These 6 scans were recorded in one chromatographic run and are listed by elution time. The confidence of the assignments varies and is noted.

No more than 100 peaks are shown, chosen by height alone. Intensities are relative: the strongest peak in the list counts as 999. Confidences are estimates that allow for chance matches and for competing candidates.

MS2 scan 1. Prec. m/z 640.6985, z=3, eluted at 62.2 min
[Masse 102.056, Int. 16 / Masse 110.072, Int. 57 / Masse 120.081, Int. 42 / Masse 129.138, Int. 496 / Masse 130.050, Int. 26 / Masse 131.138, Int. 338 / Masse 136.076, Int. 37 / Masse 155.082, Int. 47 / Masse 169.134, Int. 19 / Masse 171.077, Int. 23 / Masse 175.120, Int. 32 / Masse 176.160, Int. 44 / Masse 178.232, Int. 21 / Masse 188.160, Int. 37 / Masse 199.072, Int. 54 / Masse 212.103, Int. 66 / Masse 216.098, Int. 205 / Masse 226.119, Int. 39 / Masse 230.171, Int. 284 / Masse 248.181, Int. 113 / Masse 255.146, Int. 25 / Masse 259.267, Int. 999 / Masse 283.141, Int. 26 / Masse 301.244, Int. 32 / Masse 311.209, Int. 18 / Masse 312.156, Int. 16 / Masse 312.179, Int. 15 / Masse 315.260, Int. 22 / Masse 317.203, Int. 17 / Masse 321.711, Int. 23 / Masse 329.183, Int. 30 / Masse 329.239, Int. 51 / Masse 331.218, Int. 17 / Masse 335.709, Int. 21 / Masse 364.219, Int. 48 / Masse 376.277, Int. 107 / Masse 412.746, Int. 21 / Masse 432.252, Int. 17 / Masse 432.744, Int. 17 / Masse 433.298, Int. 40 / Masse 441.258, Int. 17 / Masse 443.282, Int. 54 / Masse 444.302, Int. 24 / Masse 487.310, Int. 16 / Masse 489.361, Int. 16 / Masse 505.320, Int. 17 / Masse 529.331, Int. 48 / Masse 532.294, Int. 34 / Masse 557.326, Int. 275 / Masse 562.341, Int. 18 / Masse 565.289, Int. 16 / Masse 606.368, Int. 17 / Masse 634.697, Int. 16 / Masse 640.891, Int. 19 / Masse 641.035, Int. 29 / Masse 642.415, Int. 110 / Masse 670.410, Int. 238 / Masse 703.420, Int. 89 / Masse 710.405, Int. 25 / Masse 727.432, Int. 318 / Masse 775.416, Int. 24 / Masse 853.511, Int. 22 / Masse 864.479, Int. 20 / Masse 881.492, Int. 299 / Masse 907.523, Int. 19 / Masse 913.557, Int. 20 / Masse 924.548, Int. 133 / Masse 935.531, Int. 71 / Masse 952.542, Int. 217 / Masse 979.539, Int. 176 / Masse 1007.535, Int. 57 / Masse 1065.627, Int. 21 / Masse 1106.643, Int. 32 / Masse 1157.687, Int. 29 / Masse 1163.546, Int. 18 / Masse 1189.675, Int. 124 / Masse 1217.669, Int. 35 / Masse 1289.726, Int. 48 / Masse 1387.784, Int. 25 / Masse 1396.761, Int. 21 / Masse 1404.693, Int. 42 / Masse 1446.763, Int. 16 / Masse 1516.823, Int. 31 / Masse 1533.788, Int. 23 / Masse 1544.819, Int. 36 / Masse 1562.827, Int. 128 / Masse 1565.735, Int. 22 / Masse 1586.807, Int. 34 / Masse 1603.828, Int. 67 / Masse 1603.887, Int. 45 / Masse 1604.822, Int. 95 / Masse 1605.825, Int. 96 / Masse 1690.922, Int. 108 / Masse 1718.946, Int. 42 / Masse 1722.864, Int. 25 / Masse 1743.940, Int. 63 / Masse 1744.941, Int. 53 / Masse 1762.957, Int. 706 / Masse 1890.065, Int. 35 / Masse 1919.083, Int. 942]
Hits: unidentified
Neutral mass: 1919.074 Da

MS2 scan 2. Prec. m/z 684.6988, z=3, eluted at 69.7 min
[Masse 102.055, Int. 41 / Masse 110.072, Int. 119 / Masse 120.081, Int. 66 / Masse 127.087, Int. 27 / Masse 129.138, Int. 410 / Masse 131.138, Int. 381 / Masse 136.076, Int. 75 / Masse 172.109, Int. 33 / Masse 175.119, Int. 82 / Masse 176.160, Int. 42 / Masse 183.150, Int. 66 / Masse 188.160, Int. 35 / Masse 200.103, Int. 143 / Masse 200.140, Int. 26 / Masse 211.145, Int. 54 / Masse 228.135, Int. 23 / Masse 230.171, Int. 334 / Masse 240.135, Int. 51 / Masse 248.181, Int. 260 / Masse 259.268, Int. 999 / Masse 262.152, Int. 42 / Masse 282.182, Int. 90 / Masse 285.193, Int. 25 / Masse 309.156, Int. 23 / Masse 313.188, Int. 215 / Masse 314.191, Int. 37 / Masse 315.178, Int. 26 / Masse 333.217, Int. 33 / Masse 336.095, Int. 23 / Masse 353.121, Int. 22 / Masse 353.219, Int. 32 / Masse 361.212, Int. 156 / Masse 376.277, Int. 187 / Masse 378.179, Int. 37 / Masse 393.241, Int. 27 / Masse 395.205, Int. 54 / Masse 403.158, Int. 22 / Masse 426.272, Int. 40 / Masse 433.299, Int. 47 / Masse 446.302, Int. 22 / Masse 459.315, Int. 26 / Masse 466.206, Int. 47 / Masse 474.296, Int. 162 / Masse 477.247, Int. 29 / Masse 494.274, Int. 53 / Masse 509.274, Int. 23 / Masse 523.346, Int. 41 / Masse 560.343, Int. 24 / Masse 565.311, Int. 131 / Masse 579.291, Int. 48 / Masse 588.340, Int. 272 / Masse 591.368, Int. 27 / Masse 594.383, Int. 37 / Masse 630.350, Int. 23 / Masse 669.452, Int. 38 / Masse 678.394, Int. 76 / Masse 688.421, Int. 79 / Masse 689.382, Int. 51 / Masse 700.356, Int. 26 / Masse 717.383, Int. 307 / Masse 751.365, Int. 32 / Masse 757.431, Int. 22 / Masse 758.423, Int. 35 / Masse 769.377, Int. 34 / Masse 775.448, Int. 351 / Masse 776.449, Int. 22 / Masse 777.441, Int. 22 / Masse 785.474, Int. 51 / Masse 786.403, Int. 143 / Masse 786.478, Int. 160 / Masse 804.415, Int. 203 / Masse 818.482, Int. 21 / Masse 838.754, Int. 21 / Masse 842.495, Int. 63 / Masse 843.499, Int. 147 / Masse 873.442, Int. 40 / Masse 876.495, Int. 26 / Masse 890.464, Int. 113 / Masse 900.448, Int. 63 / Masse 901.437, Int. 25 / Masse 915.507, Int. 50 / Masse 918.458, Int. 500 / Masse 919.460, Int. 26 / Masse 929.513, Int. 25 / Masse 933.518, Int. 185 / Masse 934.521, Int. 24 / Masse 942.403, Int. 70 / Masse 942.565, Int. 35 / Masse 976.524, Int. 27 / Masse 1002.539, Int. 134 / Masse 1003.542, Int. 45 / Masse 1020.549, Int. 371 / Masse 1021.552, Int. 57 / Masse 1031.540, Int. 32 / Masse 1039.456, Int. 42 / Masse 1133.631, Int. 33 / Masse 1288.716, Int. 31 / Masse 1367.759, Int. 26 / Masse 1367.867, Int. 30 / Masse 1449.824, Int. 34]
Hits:
1) (+229.16)-MLNESNISGTPLAVGYR selected as M+1 - 99%
Calculated mass: 2050.0720 Da
Explained intensity: 58%
Source protein: Uncharacterized protein YfkD (yfkD, O34579)
Organism: Bacillus subtilis
Neutral mass: 2051.075 Da (M+1 peak)
Labelled peaks: 102.055 [E immonium]; 129.138 [reporter ion]; 131.138 [reporter ion]; 136.076 [Y immonium]; 175.119 [y1]; 183.150 [internal PL-CO]; 200.140 [internal LN-CO]; 211.145 [internal PL]; 228.135 [internal LN]; 230.171 [intact tag]; 282.182 [internal PLA]; 333.217 [a1]; 361.212 [b1]; 378.179 [y3-NH3]; 395.205 [y3]; 446.302 [a2]; 474.296 [b2]; 477.247 [y4-NH3]; 494.274 [y4]; 560.343 [a3]; 565.311 [y5]; 588.340 [b3]; 678.394 [y6]; 700.356 [b4-NH3]; 717.383 [b4]; 758.423 [y7-NH3]; 775.448 [y7]; 776.449 [y7 M+1]; 786.403 [b5-H2O]; 804.415 [b5]; 876.495 [y8]; 890.464 [a6]; 900.448 [b6-H2O]; 901.437 [b6-NH3]; 915.507 [y9-H2O]; 918.458 [b6]; 919.460 [b6 M+1]; 933.518 [y9]; 934.521 [y9 M+1]; 1002.539 [y10-H2O]; 1003.542 [a7]; 1020.549 [y10]; 1021.552 [y10 M+1]; 1031.540 [b7]; 1133.631 [y11]

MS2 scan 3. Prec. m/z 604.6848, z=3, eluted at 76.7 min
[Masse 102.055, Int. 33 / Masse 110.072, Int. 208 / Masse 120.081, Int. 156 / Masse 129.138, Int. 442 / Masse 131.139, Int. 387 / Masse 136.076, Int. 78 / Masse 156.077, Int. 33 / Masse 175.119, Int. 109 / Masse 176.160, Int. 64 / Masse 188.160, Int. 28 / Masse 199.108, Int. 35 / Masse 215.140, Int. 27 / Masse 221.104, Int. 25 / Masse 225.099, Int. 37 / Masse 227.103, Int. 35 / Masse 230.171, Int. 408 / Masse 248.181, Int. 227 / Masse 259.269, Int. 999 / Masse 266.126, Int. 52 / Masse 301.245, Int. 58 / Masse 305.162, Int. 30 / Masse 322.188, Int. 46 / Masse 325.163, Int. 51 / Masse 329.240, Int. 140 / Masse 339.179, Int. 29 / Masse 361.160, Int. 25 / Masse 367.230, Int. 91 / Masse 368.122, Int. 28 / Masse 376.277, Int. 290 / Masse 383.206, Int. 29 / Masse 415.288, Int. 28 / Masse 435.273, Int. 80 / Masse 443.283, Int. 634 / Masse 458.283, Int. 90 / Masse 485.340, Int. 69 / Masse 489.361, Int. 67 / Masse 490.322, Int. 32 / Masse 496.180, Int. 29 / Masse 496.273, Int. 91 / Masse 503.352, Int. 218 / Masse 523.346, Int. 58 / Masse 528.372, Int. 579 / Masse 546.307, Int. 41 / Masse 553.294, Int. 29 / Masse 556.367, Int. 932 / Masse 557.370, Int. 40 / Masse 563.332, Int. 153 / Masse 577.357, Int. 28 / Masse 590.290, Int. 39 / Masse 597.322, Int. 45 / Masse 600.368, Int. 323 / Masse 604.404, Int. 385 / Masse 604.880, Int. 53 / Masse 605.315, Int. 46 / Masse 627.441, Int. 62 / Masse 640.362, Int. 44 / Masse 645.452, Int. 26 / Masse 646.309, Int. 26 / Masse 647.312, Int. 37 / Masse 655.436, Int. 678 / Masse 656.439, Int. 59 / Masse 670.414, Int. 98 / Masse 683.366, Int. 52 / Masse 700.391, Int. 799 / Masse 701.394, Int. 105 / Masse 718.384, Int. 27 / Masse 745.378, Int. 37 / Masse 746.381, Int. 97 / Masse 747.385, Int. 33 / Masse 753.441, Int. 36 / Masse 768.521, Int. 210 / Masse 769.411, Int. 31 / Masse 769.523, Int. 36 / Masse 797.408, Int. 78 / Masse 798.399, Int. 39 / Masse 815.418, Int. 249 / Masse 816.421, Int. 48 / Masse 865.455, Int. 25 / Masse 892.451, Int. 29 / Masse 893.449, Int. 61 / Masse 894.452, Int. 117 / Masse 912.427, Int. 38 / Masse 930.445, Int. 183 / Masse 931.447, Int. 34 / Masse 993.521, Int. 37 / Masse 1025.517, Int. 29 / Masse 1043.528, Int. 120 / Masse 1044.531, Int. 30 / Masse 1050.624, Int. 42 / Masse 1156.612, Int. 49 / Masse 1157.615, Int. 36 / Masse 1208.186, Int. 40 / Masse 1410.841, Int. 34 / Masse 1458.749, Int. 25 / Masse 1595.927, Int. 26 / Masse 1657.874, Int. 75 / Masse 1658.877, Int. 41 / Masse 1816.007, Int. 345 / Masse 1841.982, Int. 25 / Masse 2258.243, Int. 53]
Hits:
1) (+229.16)-VNIVIIDDHQLFR selected as M+1 - 99%
Calculated mass: 1810.0304 Da
Explained intensity: 59%
Source protein: Transcriptional regulatory protein DegU (degU, P13800)
Organism: Bacillus subtilis
Neutral mass: 1811.033 Da (M+1 peak)
Labelled peaks: 110.072 [H immonium]; 120.081 [F immonium]; 129.138 [reporter ion]; 131.139 [reporter ion]; 175.119 [y1]; 230.171 [intact tag]; 266.126 [internal HQ]; 301.245 [a1]; 305.162 [y2-NH3]; 322.188 [y2]; 329.240 [b1]; 368.122 [internal DDH]; 415.288 [a2]; 435.273 [y3]; 443.283 [b2]; 496.180 [internal DDHQ]; 528.372 [a3]; 546.307 [y4-NH3]; 556.367 [b3]; 557.370 [b3 M+1]; 563.332 [y4]; 627.441 [a4]; 655.436 [b4]; 656.439 [b4 M+1]; 683.366 [y5-NH3]; 700.391 [y5]; 701.394 [y5 M+1]; 768.521 [b5]; 769.523 [b5 M+1]; 797.408 [y6-H2O]; 798.399 [y6-NH3]; 815.418 [y6]; 816.421 [y6 M+1]; 912.427 [y7-H2O]; 930.445 [y7]; 931.447 [y7 M+1]; 1025.517 [y8-H2O]; 1043.528 [y8]; 1044.531 [y8 M+1]; 1156.612 [y9]; 1157.615 [y9 M+1]

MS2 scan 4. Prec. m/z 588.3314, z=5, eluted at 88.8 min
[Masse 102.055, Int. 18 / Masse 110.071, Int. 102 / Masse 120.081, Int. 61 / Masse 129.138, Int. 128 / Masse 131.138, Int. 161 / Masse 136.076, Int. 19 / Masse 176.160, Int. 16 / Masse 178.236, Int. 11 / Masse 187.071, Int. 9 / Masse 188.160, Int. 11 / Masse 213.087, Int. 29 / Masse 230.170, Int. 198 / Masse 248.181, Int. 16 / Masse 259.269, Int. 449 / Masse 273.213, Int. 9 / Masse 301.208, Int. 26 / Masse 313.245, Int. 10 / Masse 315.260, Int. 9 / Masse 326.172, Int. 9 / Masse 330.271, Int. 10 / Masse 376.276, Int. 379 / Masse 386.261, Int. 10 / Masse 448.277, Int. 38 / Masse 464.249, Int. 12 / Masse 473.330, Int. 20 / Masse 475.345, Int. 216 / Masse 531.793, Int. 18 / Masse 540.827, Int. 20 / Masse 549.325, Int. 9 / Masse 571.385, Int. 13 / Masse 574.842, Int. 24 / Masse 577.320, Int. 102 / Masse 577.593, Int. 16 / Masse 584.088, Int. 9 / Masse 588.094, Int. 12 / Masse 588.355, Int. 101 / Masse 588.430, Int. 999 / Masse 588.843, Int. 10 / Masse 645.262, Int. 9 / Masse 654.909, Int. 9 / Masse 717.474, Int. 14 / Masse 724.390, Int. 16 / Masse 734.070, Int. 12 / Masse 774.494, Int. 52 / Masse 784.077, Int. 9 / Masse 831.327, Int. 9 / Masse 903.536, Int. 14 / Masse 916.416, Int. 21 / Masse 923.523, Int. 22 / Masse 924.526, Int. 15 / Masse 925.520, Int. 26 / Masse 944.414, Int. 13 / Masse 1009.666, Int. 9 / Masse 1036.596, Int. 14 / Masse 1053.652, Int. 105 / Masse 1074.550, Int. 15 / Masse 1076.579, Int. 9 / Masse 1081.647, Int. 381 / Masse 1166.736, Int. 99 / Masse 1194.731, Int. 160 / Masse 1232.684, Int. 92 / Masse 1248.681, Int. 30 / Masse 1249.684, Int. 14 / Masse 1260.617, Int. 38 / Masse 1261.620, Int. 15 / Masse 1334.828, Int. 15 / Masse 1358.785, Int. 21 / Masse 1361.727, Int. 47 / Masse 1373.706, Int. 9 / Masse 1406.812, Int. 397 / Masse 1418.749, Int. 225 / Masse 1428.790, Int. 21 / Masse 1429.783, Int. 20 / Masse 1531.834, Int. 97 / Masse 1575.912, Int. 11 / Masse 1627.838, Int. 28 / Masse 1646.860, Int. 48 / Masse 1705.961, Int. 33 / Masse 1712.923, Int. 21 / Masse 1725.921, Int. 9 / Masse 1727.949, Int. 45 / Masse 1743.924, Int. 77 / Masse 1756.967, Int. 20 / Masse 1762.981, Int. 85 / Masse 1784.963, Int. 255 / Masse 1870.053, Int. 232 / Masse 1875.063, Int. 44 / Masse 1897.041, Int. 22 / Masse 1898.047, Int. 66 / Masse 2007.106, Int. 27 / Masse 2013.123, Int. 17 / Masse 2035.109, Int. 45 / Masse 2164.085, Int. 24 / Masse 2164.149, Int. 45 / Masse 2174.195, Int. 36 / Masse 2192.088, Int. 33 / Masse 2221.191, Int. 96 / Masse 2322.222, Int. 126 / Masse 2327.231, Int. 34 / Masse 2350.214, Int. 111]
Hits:
1) (+229.16)-AFEFK(+229.16)LPDIGEGIHEGEIVK(+229.16) + a sodium ion in place of a proton (+21.982 Da) (site open) - 90%
Source protein: Dihydrolipoyllysine-residue acetyltransferase component of pyruvate dehydrogenase complex (pdhC, P21883)
Organism: Bacillus subtilis
Neutral mass: 2936.621 Da
Labelled peaks: 102.055 [E immonium]; 110.071 [H immonium]; 120.081 [F immonium]; 129.138 [reporter ion]; 131.138 [reporter ion]; 187.071 [internal GE]; 213.087 [internal PD]; 230.170 [intact tag]; 273.213 [a1]; 301.208 [b1]; 326.172 [internal LPD]; 376.276 [y1]; 448.277 [b2]; 475.345 [y2]; 531.793 [y7++]; 549.325 [a3]; 577.320 [b3]; 717.474 [y4]; 724.390 [b4]; 774.494 [y5]; 784.077 [b17+++]; 925.520 [y6]; 1053.652 [a5]; 1081.647 [b5]; 1166.736 [a6]; 1194.731 [b6]; 1232.684 [y9]; 1361.727 [y10]; 1406.812 [b8]; 1418.749 [y11]; 1531.834 [y12]; 1646.860 [y13]; 1705.961 [b11]; 1743.924 [y14]; 1762.981 [b12]; 2013.123 [b14]; 2164.149 [b15]; 2221.191 [b16]; 2322.222 [a17]; 2350.214 [b17]

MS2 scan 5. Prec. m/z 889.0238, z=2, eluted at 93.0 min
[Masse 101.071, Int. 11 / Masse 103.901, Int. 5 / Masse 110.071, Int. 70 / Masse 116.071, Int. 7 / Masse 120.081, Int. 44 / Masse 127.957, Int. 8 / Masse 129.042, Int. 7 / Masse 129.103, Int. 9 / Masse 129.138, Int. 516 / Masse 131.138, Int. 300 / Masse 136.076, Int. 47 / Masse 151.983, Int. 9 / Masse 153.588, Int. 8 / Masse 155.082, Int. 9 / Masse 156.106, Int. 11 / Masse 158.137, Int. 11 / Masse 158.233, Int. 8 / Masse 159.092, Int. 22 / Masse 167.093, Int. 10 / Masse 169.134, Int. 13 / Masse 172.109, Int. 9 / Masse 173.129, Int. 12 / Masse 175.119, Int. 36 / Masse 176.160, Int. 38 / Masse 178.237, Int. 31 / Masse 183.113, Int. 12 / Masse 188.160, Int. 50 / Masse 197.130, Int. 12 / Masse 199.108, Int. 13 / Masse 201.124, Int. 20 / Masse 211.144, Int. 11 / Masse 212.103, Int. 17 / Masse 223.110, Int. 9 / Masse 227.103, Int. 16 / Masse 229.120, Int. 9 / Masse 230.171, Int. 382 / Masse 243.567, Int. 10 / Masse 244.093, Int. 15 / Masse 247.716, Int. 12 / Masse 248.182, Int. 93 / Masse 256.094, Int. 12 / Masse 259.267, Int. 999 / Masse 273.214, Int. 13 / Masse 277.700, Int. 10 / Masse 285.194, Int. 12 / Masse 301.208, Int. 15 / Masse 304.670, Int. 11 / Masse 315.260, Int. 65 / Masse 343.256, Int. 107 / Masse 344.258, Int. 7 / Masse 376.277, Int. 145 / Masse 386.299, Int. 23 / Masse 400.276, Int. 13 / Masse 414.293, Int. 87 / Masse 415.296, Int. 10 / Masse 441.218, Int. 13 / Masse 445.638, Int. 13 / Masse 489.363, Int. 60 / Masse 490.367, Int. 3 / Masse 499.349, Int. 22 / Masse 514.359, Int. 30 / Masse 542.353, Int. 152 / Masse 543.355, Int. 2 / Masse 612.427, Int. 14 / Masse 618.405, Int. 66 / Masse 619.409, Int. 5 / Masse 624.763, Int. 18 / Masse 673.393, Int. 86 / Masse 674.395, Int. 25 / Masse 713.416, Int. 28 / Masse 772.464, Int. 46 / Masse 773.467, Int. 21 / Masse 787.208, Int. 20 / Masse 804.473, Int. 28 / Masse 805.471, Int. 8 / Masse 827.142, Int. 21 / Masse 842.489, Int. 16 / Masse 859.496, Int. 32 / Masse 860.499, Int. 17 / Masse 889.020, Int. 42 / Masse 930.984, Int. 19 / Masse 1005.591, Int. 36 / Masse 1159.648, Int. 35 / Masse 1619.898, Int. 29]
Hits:
1) (+229.16)-LAQMVSLADEIK(+229.16) selected as M+1 - 99%
Calculated mass: 1775.0269 Da
Explained intensity: 51%
Source protein: Glycine--tRNA ligase beta subunit (glyS, P54381)
Organism: Bacillus subtilis
Neutral mass: 1776.033 Da (M+1 peak)
Labelled peaks: 101.071 [Q immonium]; 129.138 [reporter ion]; 131.138 [reporter ion]; 230.171 [intact tag]; 315.260 [a1]; 343.256 [b1]; 344.258 [b1 M+1]; 376.277 [y1]; 386.299 [a2]; 414.293 [b2]; 415.296 [b2 M+1]; 489.363 [y2]; 490.367 [y2 M+1]; 514.359 [a3]; 542.353 [b3]; 543.355 [b3 M+1]; 618.405 [y3]; 619.409 [y3 M+1]; 673.393 [b4]; 674.395 [b4 M+1]; 772.464 [b5]; 773.467 [b5 M+1]; 804.473 [y5]; 805.471 [y5 M+1]; 859.496 [b6]; 860.499 [b6 M+1]

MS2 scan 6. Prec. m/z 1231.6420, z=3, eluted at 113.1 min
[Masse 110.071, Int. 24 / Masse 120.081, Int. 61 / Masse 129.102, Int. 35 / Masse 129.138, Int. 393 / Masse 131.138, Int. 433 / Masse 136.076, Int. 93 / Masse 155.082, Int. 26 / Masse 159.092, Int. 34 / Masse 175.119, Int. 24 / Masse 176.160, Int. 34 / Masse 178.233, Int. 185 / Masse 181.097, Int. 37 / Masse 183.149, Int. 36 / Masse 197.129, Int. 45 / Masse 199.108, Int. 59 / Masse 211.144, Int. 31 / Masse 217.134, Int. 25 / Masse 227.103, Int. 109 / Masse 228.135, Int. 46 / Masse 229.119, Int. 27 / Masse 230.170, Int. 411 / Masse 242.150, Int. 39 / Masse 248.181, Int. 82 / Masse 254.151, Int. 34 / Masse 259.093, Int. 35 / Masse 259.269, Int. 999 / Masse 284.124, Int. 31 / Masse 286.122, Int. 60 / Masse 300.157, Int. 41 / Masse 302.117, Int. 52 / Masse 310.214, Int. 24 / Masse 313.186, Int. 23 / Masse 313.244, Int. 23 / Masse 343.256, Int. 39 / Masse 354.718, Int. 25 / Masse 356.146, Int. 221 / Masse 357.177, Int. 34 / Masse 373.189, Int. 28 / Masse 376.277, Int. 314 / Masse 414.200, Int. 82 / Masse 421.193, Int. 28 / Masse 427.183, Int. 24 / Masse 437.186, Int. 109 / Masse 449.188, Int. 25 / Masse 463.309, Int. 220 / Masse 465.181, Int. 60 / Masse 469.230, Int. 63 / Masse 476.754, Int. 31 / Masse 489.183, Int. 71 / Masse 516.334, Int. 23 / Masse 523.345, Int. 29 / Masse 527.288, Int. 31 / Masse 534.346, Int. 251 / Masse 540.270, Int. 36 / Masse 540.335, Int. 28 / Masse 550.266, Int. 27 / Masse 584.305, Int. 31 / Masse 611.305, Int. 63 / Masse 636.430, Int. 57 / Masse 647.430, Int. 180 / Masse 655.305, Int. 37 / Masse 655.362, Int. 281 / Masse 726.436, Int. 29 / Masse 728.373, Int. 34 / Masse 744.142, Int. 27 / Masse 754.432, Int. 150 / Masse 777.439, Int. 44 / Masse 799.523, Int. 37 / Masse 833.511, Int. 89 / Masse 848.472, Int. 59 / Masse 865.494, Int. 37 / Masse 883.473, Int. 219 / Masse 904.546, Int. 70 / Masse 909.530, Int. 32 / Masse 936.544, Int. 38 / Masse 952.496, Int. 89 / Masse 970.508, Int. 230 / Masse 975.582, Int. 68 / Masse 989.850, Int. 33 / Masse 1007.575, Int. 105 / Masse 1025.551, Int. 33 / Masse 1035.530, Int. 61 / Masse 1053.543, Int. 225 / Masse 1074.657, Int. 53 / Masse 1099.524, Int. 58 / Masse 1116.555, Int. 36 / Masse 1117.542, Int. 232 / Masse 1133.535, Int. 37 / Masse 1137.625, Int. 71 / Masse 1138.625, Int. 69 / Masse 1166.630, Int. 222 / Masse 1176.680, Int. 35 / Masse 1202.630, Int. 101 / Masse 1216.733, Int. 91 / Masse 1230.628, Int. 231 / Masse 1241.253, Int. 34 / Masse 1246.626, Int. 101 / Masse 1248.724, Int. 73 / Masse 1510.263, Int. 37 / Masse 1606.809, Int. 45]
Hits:
1) (+229.16)-Q(+0.98)RADVESMIPMGYIGEPEEIAAVAAWLASK(+229.16) selected as M+1 - 80%
2) (+229.16)-QRADVESMIPMGYIGEPEEIAAVAAWLASK(+229.16) selected as M+2 - 10%
A deamidated peptide is hard to tell from a heavier isotope of the unmodified one.
Source protein: glucose 1-dehydrogenase [NAD(P)(+)] (A6N8S2)
Organism: Bacillus subtilis
Neutral mass: 3691.904 Da (M+1 peak)
Labelled peaks (best match): 129.138 [reporter ion]; 131.138 [reporter ion]; 136.076 [Y immonium]; 159.092 [W immonium]; 230.170 [intact tag]; 242.150 [internal AAV]; 284.124 [internal GEP]; 286.122 [internal PMG]; 300.157 [internal IGE]; 313.186 [internal AAVA]; 356.146 [internal EPE]; 376.277 [y1]; 449.188 [internal PMGY]; 463.309 [y2]; 469.230 [internal PEEI]; 516.334 [y3-H2O]; 534.346 [y3]; 540.270 [internal PEEIA]; 611.305 [internal PEEIAA]; 647.430 [y4]; 833.511 [y5]; 904.546 [y6]; 975.582 [y7]; 1074.657 [y8]; 1117.542 [b18++]; 1216.733 [y10]; 1606.809 [b28-NH3++]

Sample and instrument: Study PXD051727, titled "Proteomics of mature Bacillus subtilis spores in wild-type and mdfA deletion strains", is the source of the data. In terms of species, the sample is from Bacillus subtilis PY79. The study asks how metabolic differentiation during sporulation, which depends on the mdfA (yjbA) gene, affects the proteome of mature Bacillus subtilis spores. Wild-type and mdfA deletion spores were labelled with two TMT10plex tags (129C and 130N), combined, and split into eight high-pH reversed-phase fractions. Sample details: strain: PY79; material: mature spores; extract: high pH reversed-phase peptide fraction; fraction: 5. Proteins were digested with trypsin. The data come from Orbitrap Fusion.